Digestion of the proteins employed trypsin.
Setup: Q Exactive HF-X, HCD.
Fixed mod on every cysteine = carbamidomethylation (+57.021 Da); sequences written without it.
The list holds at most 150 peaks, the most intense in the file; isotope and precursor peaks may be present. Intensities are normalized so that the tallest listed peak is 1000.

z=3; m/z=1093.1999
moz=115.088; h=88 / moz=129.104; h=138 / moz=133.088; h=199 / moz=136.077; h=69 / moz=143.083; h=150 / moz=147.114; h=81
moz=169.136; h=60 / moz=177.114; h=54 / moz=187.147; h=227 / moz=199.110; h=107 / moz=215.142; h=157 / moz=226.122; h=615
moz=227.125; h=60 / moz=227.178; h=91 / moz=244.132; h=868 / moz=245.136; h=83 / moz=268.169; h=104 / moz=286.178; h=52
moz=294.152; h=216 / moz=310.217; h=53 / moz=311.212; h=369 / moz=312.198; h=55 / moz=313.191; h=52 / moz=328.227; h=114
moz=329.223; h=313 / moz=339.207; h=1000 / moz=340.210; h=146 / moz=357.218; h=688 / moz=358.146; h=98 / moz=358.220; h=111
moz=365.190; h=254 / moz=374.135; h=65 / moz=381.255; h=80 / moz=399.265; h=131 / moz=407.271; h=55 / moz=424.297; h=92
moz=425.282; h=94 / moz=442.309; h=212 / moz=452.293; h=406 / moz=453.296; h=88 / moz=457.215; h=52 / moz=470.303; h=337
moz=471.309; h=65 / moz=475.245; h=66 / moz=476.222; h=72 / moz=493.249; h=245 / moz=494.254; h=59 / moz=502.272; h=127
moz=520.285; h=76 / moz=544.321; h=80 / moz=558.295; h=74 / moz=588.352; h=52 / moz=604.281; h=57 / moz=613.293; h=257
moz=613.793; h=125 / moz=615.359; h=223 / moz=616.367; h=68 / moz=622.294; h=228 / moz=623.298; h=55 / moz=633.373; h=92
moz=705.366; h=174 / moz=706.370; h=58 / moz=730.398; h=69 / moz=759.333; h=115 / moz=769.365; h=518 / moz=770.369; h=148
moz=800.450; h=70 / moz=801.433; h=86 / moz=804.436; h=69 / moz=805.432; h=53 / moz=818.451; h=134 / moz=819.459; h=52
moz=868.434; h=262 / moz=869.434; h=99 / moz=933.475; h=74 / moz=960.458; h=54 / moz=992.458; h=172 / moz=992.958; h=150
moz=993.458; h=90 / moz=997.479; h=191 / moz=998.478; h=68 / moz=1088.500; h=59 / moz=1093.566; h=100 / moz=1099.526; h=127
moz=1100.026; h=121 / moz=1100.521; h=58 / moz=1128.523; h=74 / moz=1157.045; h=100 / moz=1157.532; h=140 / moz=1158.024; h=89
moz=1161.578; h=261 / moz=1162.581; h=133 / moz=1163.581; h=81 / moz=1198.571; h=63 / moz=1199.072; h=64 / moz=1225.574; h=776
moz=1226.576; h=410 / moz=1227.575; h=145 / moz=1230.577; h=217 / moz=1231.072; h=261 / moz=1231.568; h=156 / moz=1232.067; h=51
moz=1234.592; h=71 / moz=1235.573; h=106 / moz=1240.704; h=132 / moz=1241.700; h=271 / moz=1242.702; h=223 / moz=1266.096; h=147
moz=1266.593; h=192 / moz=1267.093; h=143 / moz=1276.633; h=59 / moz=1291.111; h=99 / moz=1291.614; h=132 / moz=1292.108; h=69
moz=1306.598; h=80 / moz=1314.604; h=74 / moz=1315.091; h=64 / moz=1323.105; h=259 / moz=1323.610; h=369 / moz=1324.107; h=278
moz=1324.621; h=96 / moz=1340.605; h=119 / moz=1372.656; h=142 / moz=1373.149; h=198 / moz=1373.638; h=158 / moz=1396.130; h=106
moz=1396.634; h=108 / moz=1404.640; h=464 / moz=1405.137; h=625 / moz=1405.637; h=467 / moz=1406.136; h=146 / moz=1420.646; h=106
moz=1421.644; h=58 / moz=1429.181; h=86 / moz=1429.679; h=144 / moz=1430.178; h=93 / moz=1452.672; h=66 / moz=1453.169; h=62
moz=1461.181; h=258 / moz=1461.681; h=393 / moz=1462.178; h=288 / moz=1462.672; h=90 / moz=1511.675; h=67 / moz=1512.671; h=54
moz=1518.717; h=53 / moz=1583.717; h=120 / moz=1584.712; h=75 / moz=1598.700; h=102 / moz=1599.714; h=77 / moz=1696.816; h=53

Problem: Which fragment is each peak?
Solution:
m/z 147.114: y1 +K
m/z 294.152: y2 +M[Oxidation]
m/z 365.190: y3 +A
m/z 493.249: y4 +Q
m/z 622.294: y5 +E
m/z 769.365: y6 +F
m/z 868.434: y7 +V
m/z 997.479: y8 +E
m/z 1128.523: y9 +M
m/z 1225.574: y10 +P
m/z 613.293: y10++
m/z 1340.605: y11 +D
m/z 1511.675: y13 +GN
m/z 1598.700: y14 +S
m/z 992.458: y17++ +KEQ
m/z 1099.526: y19++ +TI
m/z 1157.045: y20++ +D
m/z 1230.577: y21++ +F
m/z 1266.096: y22++ +A
m/z 1323.105: y23++ +N
m/z 1404.640: y24++ +Y
m/z 1461.181: y25++ +L
m/z 143.083: b2 +AA
m/z 244.132: b3 +T
m/z 357.218: b4 +I
m/z 470.303: b5 +L
m/z 633.373: b6 +Y
m/z 818.451: b8 +NA
m/z 129.104: y1-H2O
m/z 476.222: y4-NH3
m/z 558.295: y5-CH4SO
m/z 604.281: y5-H2O
m/z 705.366: y6-CH4SO
m/z 804.436: y7-CH4SO
m/z 933.475: y8-CH4SO
m/z 1161.578: y10-CH4SO
m/z 960.458: y17-CH4SO++
m/z 1198.571: y21-CH4SO++
m/z 1291.111: y23-CH4SO++
m/z 1314.604: y23-NH3++
m/z 1396.130: y24-NH3++
m/z 1429.181: y25-CH4SO++
m/z 1452.672: y25-NH3++
m/z 226.122: b3-H2O
m/z 339.207: b4-H2O
m/z 452.293: b5-H2O
m/z 615.359: b6-H2O
m/z 801.433: b8-NH3
m/z 115.088: a2
m/z 329.223: a4
m/z 442.309: a5
m/z 187.147: internal TI-CO
m/z 215.142: internal TI
m/z 227.178: internal IL
m/z 268.169: internal ATI-H2O
m/z 286.178: internal ATI
m/z 310.217: internal TIL-H2O
m/z 328.227: internal TIL
m/z 358.146: internal PME
m/z 374.135: internal SGND
m/z 399.265: internal ATIL
m/z 457.215: internal PMEV
m/z 136.077: imm Y
m/z 227.125: b3-H2O 13C
m/z 245.136: b3 13C
m/z 340.210: b4-H2O 13C
m/z 358.220: b4 13C
m/z 453.296: b5-H2O 13C
m/z 471.309: b5 13C
m/z 494.254: y4 13C
m/z 613.793: y10++ 13C
m/z 616.367: b6-H2O 13C
m/z 623.298: y5 13C
m/z 706.370: y6-CH4SO 13C
m/z 770.369: y6 13C
m/z 819.459: b8 13C
m/z 869.434: y7 13C
m/z 992.958: y17++ 13C
m/z 993.458: y17++ 13C2
m/z 998.478: y8 13C
m/z 1100.026: y19++ 13C
m/z 1100.521: y19++ 13C2
m/z 1162.581: y10-CH4SO 13C
m/z 1163.581: y10-CH4SO 13C2
m/z 1199.072: y21-CH4SO++ 13C
m/z 1226.576: y10 13C
m/z 1227.575: y10 13C2
m/z 1231.072: y21++ 13C
m/z 1231.568: y21++ 13C2
m/z 1232.067: y21++ 13C3
m/z 1266.593: y22++ 13C
m/z 1267.093: y22++ 13C2
m/z 1291.614: y23-CH4SO++ 13C
m/z 1292.108: y23-CH4SO++ 13C2
m/z 1323.610: y23++ 13C
m/z 1324.107: y23++ 13C2
m/z 1396.634: y24-NH3++ 13C
m/z 1405.137: y24++ 13C
m/z 1405.637: y24++ 13C2
m/z 1406.136: y24++ 13C3
m/z 1429.679: y25-CH4SO++ 13C
m/z 1430.178: y25-CH4SO++ 13C2
m/z 1453.169: y25-NH3++ 13C
m/z 1461.681: y25++ 13C
m/z 1462.178: y25++ 13C2
m/z 1462.672: y25++ 13C3
m/z 1512.671: y13 13C
m/z 1599.714: y14 13C

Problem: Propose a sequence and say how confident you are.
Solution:
  AATILYNAFDTIKEQSGNDPMEVFEQAM[Oxidation]K, very strong

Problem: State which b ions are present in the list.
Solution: b2, b3, b4, b5, b6 and b8.